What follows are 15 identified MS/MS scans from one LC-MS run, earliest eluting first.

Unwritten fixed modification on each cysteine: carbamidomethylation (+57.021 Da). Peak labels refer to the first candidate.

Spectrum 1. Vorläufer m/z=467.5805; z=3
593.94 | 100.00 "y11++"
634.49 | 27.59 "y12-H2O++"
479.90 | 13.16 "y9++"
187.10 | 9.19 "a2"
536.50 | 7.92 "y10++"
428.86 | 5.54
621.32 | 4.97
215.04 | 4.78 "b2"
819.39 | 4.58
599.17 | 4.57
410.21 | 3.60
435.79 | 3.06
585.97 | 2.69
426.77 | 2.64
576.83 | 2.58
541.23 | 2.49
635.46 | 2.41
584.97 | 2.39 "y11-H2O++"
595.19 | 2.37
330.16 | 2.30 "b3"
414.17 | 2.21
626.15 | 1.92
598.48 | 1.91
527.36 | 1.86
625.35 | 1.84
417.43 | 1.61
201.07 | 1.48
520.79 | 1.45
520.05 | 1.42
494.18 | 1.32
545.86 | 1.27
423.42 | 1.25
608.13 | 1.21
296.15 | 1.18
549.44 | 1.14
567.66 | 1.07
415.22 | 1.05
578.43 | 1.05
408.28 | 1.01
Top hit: DVDLPALSEKDKA (prob. 90%)
Modified residues: none | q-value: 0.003

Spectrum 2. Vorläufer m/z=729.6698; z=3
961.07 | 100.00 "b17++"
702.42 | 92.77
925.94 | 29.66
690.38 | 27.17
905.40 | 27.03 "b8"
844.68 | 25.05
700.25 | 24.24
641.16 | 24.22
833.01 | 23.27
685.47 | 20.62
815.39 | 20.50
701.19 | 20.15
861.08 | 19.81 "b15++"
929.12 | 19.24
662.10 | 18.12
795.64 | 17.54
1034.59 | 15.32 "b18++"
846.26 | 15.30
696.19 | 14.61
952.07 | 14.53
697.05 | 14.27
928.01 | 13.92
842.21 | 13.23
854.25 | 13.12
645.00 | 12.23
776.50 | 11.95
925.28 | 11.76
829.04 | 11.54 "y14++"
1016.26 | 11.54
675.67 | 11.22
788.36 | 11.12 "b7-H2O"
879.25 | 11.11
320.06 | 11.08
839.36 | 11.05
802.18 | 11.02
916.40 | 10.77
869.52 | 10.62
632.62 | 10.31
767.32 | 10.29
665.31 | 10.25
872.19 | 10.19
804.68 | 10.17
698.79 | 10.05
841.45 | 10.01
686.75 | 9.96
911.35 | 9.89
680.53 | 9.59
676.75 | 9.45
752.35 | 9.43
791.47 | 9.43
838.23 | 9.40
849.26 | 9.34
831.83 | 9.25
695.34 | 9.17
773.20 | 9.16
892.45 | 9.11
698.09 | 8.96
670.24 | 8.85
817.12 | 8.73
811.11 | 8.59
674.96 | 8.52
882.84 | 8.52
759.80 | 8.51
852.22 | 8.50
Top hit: DACIAKM[Oxidation]VPSKPM[Oxidation]CVEAFT (prob. 90%)
Modified residues: oxidation on M7 and oxidation on M13 | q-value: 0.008

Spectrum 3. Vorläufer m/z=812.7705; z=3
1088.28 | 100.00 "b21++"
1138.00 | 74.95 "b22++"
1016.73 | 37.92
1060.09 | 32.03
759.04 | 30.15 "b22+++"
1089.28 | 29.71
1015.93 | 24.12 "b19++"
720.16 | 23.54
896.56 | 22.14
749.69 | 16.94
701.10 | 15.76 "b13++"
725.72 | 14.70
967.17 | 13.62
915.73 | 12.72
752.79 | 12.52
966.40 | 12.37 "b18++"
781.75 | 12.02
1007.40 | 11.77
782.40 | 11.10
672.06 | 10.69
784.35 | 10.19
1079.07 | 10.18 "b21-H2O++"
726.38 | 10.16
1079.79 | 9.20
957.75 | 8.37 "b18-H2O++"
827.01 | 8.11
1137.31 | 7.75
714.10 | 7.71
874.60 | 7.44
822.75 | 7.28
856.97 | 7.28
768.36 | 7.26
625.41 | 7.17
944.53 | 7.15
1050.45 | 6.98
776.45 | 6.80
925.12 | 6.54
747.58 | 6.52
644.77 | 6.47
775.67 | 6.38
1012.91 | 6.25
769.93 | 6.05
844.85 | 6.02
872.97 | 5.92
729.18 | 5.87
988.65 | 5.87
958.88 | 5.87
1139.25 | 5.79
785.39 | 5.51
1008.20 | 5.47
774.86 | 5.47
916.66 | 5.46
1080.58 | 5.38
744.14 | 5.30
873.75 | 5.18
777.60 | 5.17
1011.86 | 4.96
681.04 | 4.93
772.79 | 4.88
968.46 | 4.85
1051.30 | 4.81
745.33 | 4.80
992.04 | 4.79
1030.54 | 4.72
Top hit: DKTGTLTKNKLSLGEPFTVSGVSG (prob. 90%)
Modified residues: none | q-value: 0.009

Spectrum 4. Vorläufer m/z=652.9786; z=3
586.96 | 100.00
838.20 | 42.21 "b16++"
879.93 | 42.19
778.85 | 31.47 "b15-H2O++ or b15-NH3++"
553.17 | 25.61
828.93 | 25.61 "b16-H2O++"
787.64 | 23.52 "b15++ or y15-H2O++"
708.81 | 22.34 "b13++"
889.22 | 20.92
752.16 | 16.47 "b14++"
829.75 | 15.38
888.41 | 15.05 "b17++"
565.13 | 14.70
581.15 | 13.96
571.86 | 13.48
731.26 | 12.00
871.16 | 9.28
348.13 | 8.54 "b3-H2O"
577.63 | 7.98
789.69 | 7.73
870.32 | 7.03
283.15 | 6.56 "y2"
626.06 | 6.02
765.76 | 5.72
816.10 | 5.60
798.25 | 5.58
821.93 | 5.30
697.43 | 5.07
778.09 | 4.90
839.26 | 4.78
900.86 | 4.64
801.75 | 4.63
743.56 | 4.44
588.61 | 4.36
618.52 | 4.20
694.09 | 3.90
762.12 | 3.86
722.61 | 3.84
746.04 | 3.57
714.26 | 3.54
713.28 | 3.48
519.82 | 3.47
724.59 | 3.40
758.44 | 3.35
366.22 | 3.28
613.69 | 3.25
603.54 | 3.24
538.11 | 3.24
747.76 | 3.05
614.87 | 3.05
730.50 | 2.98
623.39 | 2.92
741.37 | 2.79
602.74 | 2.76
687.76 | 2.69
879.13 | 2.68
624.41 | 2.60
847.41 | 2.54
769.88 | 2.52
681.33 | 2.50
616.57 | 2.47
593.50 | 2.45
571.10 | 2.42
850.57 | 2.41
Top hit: DIHINWTGHGGNISATTY (prob. 99%)
Modified residues: none | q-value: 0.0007

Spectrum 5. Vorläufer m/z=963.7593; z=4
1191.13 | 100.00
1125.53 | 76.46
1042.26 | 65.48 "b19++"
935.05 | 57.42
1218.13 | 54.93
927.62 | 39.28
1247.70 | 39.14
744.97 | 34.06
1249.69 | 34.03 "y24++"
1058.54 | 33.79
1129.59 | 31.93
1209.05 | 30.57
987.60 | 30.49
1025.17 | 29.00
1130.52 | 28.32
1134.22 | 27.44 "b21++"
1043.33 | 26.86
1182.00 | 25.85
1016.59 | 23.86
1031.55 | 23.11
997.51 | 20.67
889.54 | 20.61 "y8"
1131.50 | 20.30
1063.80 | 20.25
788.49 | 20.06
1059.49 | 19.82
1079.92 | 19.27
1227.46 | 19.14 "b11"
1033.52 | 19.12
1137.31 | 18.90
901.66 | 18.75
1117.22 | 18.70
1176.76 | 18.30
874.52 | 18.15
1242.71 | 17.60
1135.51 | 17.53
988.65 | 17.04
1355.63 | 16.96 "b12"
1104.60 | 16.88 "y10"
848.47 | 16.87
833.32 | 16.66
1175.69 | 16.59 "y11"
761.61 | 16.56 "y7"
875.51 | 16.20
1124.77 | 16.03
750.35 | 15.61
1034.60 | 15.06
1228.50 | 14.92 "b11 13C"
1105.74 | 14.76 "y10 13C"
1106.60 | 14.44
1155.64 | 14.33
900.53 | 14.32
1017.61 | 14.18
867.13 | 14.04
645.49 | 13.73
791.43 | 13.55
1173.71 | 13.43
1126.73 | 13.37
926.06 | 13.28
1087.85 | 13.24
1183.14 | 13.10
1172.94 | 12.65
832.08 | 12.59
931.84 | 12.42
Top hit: DTGDFESIAKYKPQDATTNPSLILAASKKPQYAALV (prob. 90%)
Modified residues: none | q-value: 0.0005

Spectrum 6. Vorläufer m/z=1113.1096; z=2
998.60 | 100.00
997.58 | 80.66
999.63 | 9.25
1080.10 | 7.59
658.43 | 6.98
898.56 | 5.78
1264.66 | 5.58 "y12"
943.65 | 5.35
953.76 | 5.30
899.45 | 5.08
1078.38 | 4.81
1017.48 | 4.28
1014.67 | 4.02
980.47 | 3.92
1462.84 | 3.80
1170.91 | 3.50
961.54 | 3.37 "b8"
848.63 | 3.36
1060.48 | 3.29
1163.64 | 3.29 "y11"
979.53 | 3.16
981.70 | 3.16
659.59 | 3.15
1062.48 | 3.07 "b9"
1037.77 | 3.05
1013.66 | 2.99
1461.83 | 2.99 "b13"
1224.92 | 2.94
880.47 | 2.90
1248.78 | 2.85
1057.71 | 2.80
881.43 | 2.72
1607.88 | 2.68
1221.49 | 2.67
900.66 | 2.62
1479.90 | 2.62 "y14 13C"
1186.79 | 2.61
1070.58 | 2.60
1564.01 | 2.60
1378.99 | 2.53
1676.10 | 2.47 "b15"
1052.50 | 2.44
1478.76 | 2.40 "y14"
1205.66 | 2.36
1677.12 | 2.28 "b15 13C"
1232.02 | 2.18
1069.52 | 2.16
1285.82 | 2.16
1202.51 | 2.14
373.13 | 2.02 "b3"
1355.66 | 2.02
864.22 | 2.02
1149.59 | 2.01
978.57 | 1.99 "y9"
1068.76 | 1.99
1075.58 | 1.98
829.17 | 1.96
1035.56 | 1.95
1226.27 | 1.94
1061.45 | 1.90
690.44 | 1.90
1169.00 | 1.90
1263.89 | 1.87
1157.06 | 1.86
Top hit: MQIFVKTLTGKTITLEVESS (prob. 90%)
Modified residues: none | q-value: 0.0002

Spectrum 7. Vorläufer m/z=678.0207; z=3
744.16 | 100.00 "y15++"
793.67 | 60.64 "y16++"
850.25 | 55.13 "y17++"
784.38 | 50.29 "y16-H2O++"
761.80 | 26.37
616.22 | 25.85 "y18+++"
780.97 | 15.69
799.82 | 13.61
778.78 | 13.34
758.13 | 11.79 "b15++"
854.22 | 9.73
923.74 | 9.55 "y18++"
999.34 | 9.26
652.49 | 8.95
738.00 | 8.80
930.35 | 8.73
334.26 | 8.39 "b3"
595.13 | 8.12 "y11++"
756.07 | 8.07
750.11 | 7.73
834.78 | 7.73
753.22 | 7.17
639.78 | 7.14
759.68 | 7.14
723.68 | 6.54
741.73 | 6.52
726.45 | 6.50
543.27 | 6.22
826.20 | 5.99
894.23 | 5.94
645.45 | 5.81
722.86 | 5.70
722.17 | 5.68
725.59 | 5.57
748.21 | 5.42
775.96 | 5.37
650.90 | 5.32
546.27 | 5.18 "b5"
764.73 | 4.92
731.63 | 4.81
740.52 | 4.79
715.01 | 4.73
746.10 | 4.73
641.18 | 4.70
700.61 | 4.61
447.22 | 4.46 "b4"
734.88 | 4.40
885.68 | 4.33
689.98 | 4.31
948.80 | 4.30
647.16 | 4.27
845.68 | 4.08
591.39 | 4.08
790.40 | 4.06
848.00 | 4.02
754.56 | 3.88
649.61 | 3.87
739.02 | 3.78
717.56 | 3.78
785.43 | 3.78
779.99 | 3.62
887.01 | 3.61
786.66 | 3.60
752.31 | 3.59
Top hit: DAM[Oxidation]IVPGSGLVKKMAEAEGL (prob. 90%)
Modified residues: oxidation on M3 | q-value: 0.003

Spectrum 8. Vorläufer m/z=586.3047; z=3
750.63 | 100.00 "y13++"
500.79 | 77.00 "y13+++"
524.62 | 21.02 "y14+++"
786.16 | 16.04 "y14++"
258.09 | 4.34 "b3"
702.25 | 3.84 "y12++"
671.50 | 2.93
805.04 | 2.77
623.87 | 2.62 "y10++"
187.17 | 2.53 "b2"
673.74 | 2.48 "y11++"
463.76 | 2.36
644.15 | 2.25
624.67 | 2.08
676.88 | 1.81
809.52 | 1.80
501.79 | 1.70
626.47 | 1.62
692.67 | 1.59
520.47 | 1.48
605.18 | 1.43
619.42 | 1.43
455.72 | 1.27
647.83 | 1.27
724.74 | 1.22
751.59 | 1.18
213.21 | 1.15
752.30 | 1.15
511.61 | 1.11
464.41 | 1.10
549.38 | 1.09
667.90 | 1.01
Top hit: DAAPGVDLSRILNEMR (prob. 90%)
Modified residues: none | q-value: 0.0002

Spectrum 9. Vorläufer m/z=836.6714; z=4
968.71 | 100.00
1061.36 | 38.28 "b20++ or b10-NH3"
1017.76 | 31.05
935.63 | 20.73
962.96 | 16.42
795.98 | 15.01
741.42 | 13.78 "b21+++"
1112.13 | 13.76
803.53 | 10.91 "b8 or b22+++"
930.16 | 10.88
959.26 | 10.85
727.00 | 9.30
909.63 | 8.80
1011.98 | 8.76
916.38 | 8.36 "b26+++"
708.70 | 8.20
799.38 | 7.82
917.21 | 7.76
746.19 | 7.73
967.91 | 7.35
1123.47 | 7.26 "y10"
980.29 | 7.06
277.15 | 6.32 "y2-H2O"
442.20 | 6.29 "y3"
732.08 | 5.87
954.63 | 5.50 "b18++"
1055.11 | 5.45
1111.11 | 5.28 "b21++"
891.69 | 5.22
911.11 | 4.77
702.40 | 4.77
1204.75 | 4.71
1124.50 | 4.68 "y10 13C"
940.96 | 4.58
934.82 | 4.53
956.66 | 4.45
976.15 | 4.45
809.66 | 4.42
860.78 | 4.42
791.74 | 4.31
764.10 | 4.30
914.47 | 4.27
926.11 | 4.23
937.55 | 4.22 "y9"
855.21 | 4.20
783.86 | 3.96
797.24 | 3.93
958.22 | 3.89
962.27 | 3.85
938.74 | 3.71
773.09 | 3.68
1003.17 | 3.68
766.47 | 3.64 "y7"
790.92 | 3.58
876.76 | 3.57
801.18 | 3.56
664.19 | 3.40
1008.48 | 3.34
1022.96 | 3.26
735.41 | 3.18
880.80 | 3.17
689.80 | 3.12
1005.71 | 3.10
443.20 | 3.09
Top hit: DCGPKSSAKFAEVITTSKTIVWNGPAGVFEF (prob. 90%)
Modified residues: only the fixed ones | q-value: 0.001

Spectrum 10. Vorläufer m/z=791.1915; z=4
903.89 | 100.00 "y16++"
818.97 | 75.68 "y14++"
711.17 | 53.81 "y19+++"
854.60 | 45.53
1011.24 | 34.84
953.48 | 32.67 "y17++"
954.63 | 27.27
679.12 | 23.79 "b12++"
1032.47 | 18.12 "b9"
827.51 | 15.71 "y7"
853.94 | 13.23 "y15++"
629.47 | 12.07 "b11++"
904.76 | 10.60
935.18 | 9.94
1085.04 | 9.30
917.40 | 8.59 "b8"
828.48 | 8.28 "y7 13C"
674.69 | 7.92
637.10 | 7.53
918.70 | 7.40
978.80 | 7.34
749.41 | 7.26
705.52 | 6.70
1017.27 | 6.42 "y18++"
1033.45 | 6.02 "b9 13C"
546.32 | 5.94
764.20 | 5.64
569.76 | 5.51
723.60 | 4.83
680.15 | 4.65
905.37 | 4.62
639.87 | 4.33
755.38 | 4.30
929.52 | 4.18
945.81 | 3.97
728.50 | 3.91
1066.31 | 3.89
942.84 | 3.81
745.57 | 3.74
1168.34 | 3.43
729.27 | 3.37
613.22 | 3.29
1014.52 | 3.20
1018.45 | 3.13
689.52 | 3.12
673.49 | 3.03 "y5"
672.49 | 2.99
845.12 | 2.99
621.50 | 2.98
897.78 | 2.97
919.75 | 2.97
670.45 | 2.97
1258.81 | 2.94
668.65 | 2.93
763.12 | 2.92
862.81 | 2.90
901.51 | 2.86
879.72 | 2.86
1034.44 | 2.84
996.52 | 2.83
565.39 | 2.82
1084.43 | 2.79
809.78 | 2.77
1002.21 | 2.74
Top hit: DNMSKLVEDPQVVAPFLPKLLPGLYHIK (prob. 90%)
Modified residues: none | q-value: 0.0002

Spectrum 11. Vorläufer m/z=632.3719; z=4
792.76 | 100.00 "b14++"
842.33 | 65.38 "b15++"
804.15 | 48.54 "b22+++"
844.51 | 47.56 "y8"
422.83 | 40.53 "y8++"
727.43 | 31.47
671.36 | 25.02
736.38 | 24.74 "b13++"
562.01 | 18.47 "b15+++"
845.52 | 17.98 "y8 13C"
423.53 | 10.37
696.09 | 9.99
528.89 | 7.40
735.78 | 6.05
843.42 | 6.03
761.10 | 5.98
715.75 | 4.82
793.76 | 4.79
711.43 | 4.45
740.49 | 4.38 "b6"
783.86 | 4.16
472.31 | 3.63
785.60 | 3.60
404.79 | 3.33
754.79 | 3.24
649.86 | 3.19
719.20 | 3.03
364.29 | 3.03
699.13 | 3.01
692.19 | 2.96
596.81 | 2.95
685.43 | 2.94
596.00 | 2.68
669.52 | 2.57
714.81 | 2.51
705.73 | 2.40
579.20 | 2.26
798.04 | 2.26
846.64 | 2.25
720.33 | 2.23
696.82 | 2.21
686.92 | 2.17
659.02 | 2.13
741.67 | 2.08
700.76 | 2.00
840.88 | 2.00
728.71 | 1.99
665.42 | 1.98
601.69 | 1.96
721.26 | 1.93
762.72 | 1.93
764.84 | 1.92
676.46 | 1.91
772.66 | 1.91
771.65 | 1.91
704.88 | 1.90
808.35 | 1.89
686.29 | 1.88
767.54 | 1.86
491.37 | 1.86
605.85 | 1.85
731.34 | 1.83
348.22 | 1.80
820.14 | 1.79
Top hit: DRLLIEFGTKILAIVPGRVSTEV (prob. 99%)
Modified residues: none | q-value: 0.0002

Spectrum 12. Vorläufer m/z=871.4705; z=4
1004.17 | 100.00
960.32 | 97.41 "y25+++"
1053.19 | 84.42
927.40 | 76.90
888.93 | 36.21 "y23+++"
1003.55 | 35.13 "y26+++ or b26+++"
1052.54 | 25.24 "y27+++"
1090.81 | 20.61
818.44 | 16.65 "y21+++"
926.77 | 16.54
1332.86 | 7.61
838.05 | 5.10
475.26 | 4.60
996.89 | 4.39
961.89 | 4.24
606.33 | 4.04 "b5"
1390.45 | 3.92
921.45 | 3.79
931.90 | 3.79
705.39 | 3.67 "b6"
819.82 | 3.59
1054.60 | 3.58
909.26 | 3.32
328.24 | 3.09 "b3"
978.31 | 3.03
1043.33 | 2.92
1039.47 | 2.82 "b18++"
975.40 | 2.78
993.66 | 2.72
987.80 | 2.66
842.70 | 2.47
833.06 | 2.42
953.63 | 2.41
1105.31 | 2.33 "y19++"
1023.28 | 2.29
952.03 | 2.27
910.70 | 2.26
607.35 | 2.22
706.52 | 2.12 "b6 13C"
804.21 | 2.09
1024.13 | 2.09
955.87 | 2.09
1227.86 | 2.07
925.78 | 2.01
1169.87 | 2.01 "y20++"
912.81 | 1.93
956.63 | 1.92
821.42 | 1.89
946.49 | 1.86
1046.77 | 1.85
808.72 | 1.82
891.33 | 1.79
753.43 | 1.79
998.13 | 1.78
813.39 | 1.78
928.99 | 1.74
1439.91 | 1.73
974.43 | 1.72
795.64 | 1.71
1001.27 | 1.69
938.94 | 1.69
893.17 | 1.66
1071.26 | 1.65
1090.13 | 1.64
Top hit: DVLFMVDPIDEYAVTQLKEFEGKKLVNITK (prob. 90%)
Modified residues: none | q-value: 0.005

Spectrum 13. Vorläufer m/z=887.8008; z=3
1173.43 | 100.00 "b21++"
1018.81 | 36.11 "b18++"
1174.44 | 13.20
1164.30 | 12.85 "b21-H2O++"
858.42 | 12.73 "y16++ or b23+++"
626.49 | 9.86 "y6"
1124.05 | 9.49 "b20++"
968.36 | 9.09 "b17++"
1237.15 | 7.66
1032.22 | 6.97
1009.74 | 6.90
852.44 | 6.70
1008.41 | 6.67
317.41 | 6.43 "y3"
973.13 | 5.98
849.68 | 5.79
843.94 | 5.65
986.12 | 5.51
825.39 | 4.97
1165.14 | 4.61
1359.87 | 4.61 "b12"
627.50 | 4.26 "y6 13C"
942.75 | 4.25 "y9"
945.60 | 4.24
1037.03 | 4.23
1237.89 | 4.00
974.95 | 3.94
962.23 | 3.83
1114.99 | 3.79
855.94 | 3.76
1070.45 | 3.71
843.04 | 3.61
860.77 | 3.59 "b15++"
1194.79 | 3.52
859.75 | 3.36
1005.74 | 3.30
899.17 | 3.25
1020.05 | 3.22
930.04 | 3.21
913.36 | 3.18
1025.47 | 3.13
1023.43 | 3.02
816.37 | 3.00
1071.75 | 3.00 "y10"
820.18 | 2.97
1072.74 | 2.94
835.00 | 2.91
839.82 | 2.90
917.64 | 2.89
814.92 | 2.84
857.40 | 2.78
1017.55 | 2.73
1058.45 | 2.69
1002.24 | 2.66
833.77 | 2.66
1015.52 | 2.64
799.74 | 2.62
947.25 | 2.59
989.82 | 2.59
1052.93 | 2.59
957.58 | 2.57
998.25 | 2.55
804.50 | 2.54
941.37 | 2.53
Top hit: DQEAYVKLVEALCAESQTPLVKVA (prob. 90%)
Modified residues: only the fixed ones | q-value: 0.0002

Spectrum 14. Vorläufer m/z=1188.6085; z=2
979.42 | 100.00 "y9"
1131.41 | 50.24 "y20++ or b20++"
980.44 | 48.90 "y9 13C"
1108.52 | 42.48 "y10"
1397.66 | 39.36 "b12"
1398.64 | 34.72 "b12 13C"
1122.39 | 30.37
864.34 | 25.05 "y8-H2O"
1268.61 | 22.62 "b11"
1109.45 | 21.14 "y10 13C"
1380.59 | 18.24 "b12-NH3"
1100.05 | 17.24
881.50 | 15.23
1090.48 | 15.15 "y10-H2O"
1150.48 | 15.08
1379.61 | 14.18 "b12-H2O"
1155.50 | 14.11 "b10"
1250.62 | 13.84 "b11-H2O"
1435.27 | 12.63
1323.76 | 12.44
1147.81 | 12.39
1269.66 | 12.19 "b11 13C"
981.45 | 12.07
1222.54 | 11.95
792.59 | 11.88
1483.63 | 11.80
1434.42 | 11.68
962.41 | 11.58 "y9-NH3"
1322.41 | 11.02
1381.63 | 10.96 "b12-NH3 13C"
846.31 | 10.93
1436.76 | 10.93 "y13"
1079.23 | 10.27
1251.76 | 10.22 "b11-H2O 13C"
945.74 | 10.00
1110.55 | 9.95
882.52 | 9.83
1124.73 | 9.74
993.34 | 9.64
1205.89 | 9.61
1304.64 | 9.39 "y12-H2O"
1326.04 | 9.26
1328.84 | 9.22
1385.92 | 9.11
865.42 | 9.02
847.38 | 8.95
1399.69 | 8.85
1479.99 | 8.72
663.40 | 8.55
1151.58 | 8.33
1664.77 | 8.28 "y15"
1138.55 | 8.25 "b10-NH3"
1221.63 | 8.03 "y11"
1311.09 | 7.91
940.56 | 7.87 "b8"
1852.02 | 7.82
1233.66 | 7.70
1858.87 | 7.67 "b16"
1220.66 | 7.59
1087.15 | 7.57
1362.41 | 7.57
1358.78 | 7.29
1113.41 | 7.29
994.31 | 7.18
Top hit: DQIIEIDLNTLEPHLNGPFTP (prob. 90%)
Modified residues: none | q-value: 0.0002

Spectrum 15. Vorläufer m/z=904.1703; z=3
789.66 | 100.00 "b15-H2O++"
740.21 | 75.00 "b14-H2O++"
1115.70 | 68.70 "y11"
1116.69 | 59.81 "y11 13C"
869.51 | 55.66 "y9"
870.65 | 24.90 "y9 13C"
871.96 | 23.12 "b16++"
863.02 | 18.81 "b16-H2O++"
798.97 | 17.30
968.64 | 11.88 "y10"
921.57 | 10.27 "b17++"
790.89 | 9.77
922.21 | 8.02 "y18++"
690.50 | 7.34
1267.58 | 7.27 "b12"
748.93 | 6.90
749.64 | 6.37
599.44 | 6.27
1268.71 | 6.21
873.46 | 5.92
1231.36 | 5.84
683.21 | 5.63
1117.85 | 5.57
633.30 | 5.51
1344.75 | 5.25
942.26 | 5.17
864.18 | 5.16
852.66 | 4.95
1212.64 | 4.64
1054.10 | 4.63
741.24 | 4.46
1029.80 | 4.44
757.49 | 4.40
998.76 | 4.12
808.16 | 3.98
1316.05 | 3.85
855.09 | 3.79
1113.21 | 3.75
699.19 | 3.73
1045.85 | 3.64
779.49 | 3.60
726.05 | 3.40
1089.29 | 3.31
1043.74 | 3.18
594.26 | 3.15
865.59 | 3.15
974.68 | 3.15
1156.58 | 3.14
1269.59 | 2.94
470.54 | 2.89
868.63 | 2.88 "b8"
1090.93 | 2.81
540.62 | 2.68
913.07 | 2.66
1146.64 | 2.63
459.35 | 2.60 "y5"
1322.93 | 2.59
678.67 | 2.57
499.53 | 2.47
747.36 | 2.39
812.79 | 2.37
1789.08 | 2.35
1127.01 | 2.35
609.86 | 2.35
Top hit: DAPMLQVLEKAAQTVFVPLTVGGGIR (prob. 90%)
Modified residues: none | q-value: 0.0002

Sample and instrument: Biological source: Schizosaccharomyces pombe OY26. Cells lysed in RIPA with protease inhibitors, short in-gel run on 4-12% Bis-Tris gel, reduction/alkylation, in-gel digestion (AspN or GluC, 16 h), C18 StageTip desalting; nanoLC C18 110 min gradient, Orbitrap Elite, top-20 CID in ion trap. Sample details: strain: oy26; material: whole cell lysate; extract: in-gel digest with AspN. Proteins were digested with Asp-N. The measurements used LTQ Orbitrap Elite as the mass spectrometer and CID for fragmentation. The fragment scans are low resolution (about ±0.5 m/z).